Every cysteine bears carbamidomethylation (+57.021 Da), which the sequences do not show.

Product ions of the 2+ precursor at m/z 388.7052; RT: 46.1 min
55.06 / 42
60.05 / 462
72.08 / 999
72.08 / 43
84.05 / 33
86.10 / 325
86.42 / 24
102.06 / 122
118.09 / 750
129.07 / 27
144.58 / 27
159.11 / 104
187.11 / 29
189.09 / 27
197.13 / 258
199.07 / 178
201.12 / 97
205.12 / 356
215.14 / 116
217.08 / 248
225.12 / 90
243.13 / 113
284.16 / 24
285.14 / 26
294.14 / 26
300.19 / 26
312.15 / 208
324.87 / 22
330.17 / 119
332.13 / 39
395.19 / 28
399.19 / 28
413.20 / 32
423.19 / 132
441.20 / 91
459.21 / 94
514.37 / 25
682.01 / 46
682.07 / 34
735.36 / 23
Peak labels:
Imm-S	60.05
Imm-V	72.08
Imm-E-H2O	84.05
Imm-L/I	86.10
a1	102.06
y1	118.09
y2-H2O	187.11
internal SE-CO	189.09
internal SE-H2O	199.07
internal LS	201.12
y2	205.12
a2	215.14
internal SE	217.08
b2-H2O	225.12
b2	243.13
y3-H2O	300.19
b3-H2O	312.15
b3	330.17
b4-H2O	441.20
b4	459.21
Top hit: ELSELSV - 0.98
Mods: none
Elemental formula: C33H57N7O14
Calculated mass: 775.3963 Da
Intensity explained: 82%
Cleavages seen: 5 of 6
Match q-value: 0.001
Precursor neutral mass: 775.396 Da

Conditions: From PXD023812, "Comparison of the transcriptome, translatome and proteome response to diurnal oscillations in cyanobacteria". The sample analysed here came from Synechocystis sp. PCC 6803 substr. GT-I. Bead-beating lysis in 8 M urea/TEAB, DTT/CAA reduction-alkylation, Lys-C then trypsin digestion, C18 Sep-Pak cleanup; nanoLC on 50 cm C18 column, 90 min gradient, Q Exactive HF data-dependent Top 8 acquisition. Sample conditions: strain: PCC 6803 substrain GT-I; material: cells; medium: BG-11; setting: turbidostat photobioreactor, artificial day-night light regime, 7% CO2. The peptides result from digestion with trypsin. Fragmentation: HCD; instrument: Q Exactive HF.